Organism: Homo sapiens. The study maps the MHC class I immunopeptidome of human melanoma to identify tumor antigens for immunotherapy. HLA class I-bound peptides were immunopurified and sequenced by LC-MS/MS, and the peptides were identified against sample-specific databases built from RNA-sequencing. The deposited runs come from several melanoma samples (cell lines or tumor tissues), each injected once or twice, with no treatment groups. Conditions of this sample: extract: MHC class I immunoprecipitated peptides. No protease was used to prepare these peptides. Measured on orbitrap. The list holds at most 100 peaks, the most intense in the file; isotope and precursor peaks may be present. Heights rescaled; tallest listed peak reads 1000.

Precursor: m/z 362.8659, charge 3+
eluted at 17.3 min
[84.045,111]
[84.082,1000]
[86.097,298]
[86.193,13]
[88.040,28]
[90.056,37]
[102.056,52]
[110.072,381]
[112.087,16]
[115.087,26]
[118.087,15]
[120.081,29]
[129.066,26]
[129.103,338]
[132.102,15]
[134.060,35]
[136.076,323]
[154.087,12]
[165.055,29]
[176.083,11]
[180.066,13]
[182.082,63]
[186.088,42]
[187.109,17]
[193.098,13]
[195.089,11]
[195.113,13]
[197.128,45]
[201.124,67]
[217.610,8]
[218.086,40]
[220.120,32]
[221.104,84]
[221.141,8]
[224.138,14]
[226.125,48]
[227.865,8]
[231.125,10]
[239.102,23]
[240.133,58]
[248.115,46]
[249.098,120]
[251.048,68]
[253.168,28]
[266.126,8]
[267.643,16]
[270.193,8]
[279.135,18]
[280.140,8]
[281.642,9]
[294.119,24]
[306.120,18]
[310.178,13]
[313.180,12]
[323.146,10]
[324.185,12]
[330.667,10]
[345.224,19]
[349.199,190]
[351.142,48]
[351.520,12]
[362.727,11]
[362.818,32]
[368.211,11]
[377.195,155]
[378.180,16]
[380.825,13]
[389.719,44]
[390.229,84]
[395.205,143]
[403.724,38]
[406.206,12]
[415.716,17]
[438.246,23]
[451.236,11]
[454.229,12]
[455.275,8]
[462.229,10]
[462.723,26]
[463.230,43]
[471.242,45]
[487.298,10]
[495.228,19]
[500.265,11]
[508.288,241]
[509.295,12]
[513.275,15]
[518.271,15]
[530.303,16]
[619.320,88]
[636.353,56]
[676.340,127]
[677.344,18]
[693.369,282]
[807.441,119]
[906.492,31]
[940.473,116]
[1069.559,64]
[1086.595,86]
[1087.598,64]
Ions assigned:
* 182.082 = y_1 +Y
* 239.102 = y_2 +G
* 395.205 = y_3 +R
* 508.288 = y_4 +I
* 636.353 = y_5 +Q
* 693.369 = y_6 +G
* 415.716 = y_7 2+ +H
* 451.236 = b_4
* 226.125 = b_4 2+
* 378.180 = y_3-NH3
* 619.320 = y_5-NH3
* 676.340 = y_6-NH3
* 471.242 = y_8-NH3 2+
* 240.133 = b_2-NH3
* 377.195 = b_3-NH3
* 217.610 = b_4-NH3 2+
* 281.642 = b_5-NH3 2+
* 323.146 = internal QHG
* 455.275 = internal GQIR
* 84.045 = imm. Q-NH3
* 84.082 = imm. K-NH3
* 86.097 = imm. L/I
* 110.072 = imm. H
* 112.087 = imm. R-NH3
* 136.076 = imm. Y
* 509.295 = y_4 iso1
* 677.344 = y_6-NH3 iso1
Possible identities:
#1 KQHGQIRGY (0.99)
PTMs: none | Molecular formula: C47H75N17O13 | Calculated monoisotopic mass: 1085.5730 Da | Precursor mass error: +2.6 ppm | Share of listed intensity explained: 57% | Backbone bonds with an ion: 7 of 8 | Measured neutral mass: 1085.576 Da | Stretches of unproven order: K1-Q2